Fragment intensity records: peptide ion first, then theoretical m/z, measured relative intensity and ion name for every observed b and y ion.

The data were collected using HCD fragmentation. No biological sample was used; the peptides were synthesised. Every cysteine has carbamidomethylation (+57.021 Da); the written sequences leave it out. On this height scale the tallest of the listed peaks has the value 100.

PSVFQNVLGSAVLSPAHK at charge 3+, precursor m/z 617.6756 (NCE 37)
147.113 16 y1
185.092 11 b2
270.150 5 y5^2
284.172 46 y2
355.209 10 y3
431.229 19 b4
452.262 100 y4
539.294 67 y5
559.287 26 b5
652.378 75 y6
673.330 64 b6
751.446 37 y7
772.399 58 b7
822.483 17 y8
885.483 5 b8
909.515 14 y9
966.537 57 y10
1029.536 5 b10
1079.621 19 y11

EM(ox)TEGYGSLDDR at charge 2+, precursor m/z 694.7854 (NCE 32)
175.119 24 y1
277.085 22 b2
290.146 49 y2
378.133 6 b3
405.173 14 y3
413.190 1 y7^2
507.176 1 b4
518.257 10 y4
556.746 1 y10^2
605.289 16 y5
662.310 91 y6
825.374 33 y7
882.395 100 y8
1011.438 30 y9
1112.485 50 y10

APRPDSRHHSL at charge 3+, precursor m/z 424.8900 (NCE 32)
110.071 43 imm. H
132.102 7 y1
219.134 21 y2
325.198 8 b3
356.193 10 y3
368.696 32 y6^2
390.709 18 b7^2
459.239 39 b8^2
527.768 22 b9^2
537.278 100 b5
571.284 10 b10^2
780.411 8 b7

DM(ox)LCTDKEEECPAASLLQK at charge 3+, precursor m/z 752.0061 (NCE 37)
147.113 17 y1
263.070 100 b2
275.171 16 y2
376.154 20 b3
388.255 27 y3
414.253 18 y8^2
494.268 3 y9^2
501.340 9 y4
505.202 8 b8^2
536.184 4 b4
588.372 21 y5
634.245 7 b10^2
659.409 25 y6
730.446 18 y7
751.880 5 y13^2
827.499 58 y8
987.529 7 y9
1009.396 6 b8
1116.572 4 y10
1138.439 6 b9

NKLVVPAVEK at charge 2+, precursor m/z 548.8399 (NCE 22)
147.113 6 y1
243.145 68 b2
276.155 5 y2
356.229 59 b3
375.224 2 y3
411.266 1 b8^2
446.261 1 y4
455.298 29 b4
491.818 13 y9^2
543.314 30 y5
554.366 15 b5
642.382 40 y6
722.456 1 b7
741.451 91 y7
821.524 4 b8
854.535 100 y8
950.567 5 b9

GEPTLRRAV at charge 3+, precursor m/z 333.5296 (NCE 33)
118.086 3 y1
187.071 22 b2
189.123 1 y2
251.166 1 y4^2
307.708 8 y5^2
345.224 6 y3
358.232 37 y6^2
406.759 100 y7^2
501.326 1 y4
614.410 1 y5
715.457 3 y6

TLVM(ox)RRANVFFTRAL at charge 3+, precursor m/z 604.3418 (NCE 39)
132.102 51 y1
203.139 29 y2
215.139 100 b2
314.207 9 b3
359.240 13 y3
460.288 23 y4
529.300 8 b9^2
597.841 13 y10^2
602.835 8 b10^2
607.356 69 y5
617.344 5 b5
675.891 5 y11^2
676.369 6 b11^2
754.425 63 y6
853.493 15 y7
967.536 15 y8
1038.573 14 y9

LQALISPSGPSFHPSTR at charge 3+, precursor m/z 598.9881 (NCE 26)
175.119 7 y1
242.150 47 b2
313.187 41 b3
426.271 14 b4
460.251 21 y4
464.735 4 y8^2
493.246 6 y9^2
536.762 3 y10^2
539.355 3 b5
585.289 91 y11^2
597.310 8 y5
626.387 2 b6
628.805 100 y12^2
685.347 47 y13^2
741.889 26 y14^2
777.407 62 y15^2
841.436 3 y16^2
928.464 8 y8
985.485 3 y9
1072.517 4 y10
1169.570 15 y11
1256.602 6 y12

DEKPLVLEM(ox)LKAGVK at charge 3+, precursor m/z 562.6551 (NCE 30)
147.113 13 y1
245.077 7 b2
246.181 1 y2
303.203 3 y3
308.213 1 y6^2
341.692 1 b6^2
373.172 4 b3
374.240 7 y4
381.731 4 y7^2
398.234 1 b7^2
446.252 6 y8^2
462.755 1 b8^2
502.335 6 y5
502.794 9 y9^2
552.328 10 y10^2
583.309 7 b5
608.870 6 y11^2
615.419 5 y6
657.397 100 y12^2
682.377 17 b6
692.381 1 b12^2
721.444 15 y13^2
762.454 8 y7
770.426 1 b14^2
795.461 5 b7
891.497 9 y8
924.504 2 b8
1004.581 8 y9
1071.539 1 b9
1103.649 3 y10
1184.623 1 b10

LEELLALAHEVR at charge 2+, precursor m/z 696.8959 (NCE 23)
175.119 22 y1
243.134 54 b2
274.187 50 y2
372.177 74 b3
398.227 3 y7^2
403.230 24 y3
454.769 9 y8^2
485.261 67 b4
511.311 23 y9^2
540.289 62 y4
575.833 81 y10^2
598.345 35 b5
611.326 88 y5
640.354 26 y11^2
669.382 44 b6
724.410 71 y6
782.466 17 b7
795.447 100 y7
853.503 10 b8
908.531 43 y8
990.562 6 b9
1021.615 12 y9
1119.604 16 b10
1150.658 13 y10
1218.673 8 b11

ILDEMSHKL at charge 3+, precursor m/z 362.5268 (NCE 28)
132.102 38 y1
227.175 11 b2
260.197 48 y2
308.168 7 y5^2
342.202 7 b3
372.689 10 y6^2
397.256 42 y3
430.203 54 y7^2
484.288 51 y4
486.745 45 y8^2
615.328 63 y5
744.371 50 y6
859.398 100 y7